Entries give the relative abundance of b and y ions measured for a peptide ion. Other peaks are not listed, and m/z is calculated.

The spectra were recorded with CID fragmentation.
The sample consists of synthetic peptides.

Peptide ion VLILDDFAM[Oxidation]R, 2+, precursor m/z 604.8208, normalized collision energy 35
175.119 20 y1
213.160 290 b2
322.154 50 y2
326.244 340 b3
385.661 10 y6^2
393.191 90 y3
439.328 150 b4
442.203 50 y7^2
498.745 739 y8^2
540.260 140 y4
554.355 140 b5
555.287 90 y9^2
655.287 210 y5
669.382 60 b6
770.314 999 y6
816.450 40 b7
883.398 599 y7
887.487 40 b8
996.482 889 y8
1034.523 60 b9

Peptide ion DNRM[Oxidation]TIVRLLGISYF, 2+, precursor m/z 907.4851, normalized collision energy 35
614.845 40 b10^2
634.261 10 b5
643.356 60 b11^2
699.898 30 b12^2
714.900 40 y12^2
792.950 30 y13^2
824.946 50 b14^2
846.414 20 b7
849.972 999 y14^2
968.556 10 y8

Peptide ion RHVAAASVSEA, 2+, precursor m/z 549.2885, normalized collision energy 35
219.098 39 y2
294.167 39 b2
306.130 145 y3
393.236 92 b3
396.727 26 b8^2
405.198 39 y4
440.243 158 b9^2
464.273 145 b4
471.238 171 y10^2
492.230 145 y5
504.765 999 b10^2
535.310 158 b5
563.267 53 y6
606.347 263 b6
634.304 39 y7
693.379 158 b7
705.341 39 y8
792.448 605 b8
804.410 13 y9
879.480 223 b9

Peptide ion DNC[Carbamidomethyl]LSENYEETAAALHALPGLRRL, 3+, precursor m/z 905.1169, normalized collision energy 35
356.235 30 y6^2
390.108 60 b3
412.777 40 y7^2
448.295 30 y8^2
503.192 30 b4
516.825 40 y9^2
573.367 40 y10^2
590.224 20 b5
608.885 20 y11^2
614.410 10 y5
644.404 20 y12^2
679.923 30 y13^2
719.266 10 b6
730.446 40 y14^2
794.968 70 y15^2
824.547 30 y7
859.489 120 y16^2
895.584 80 y8
941.021 120 y17^2
996.373 20 b8
998.042 150 y18^2
1001.944 20 b18^2
1062.563 280 y19^2
1078.981 10 b20^2
1106.079 999 y20^2
1135.523 30 b21^2
1145.727 10 y10
1162.621 300 y21^2
1242.637 100 y22^2
1254.458 10 b10

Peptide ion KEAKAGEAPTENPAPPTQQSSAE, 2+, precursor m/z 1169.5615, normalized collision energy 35
457.277 20 b4
714.378 50 b7
785.415 90 b8
847.379 30 y8
882.468 10 b9
909.455 20 b18^2
944.432 999 y9
973.484 60 b19^2
983.516 20 b10
1015.469 30 y10
1017.000 20 b20^2
1040.993 20 y21^2
1060.516 40 b21^2
1096.035 80 b22^2
1105.514 20 y22^2
1112.522 270 y11
1226.565 210 y12
1394.691 559 b14
1491.744 30 b15
1553.708 90 y15
1624.745 40 y16
1810.809 10 y18
1817.903 20 b18

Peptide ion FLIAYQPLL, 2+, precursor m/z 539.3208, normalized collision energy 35
245.186 40 y2
261.160 120 b2
342.239 909 y3
374.244 170 b3
445.281 70 b4
470.297 929 y4
608.344 959 b5
633.361 80 y5
704.398 110 y6
736.403 999 b6
817.482 40 y7
833.456 30 b7
946.540 160 b8

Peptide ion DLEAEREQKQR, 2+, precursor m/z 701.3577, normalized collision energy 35
422.741 80 y6^2
522.781 160 y8^2
559.331 60 y4
587.302 30 y9^2
614.302 30 b10^2
643.844 999 y10^2
688.374 30 y5
714.342 10 b6
843.384 40 b7
844.475 20 y6
971.443 10 b8
1099.538 30 b9
1227.596 40 b10

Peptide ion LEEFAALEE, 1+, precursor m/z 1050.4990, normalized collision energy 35
372.177 10 b3
461.224 30 y4
519.245 20 b4
532.261 50 y5
590.282 70 b5
661.319 260 b6
679.330 50 y6
774.403 539 b7
808.372 40 y7
903.446 999 b8
937.415 10 y8

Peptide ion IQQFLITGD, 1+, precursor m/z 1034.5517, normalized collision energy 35
370.208 30 b3
517.277 70 b4
518.282 20 y5
630.361 400 b5
665.350 80 y6
743.445 999 b6
793.409 130 y7
844.493 470 b7
901.514 410 b8
921.468 10 y8

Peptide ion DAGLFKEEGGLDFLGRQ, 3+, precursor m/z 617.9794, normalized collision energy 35
187.071 20 b2
244.093 50 b3
303.178 20 y2
310.679 40 y5^2
357.177 50 b4
360.199 380 y3
368.193 20 y6^2
424.735 20 y7^2
453.246 30 y8^2
473.283 190 y4
474.227 50 b9^2
481.756 20 y9^2
502.738 30 b10^2
504.245 60 b5
546.278 50 y10^2
559.280 170 b11^2
610.799 10 y11^2
632.340 10 b6
674.846 40 y12^2
690.328 270 b13^2
735.378 170 y6
746.870 609 b14^2
748.381 240 y13^2
761.383 50 b7
775.380 150 b15^2
804.923 120 y14^2
833.433 120 y15^2
848.462 10 y7
853.431 999 b16^2
868.952 10 y16^2
890.425 30 b8
905.484 10 y8
947.447 20 b9
1004.468 40 b10
1117.552 30 b11
1232.579 30 b12

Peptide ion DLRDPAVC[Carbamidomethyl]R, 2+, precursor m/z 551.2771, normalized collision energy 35
175.119 10 y1
385.219 70 b3
437.222 20 y7^2
493.764 999 y8^2
500.246 280 b4
505.255 20 y4
602.308 350 y5
717.335 20 y6
767.405 30 b7
927.435 20 b8

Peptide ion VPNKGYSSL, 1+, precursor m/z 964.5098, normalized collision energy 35
311.171 30 b3
439.266 529 b4
469.229 20 y4
496.288 190 b5
526.251 40 y5
654.346 909 y6
659.351 999 b6
746.383 849 b7
768.389 939 y7
833.415 999 b8
865.441 669 y8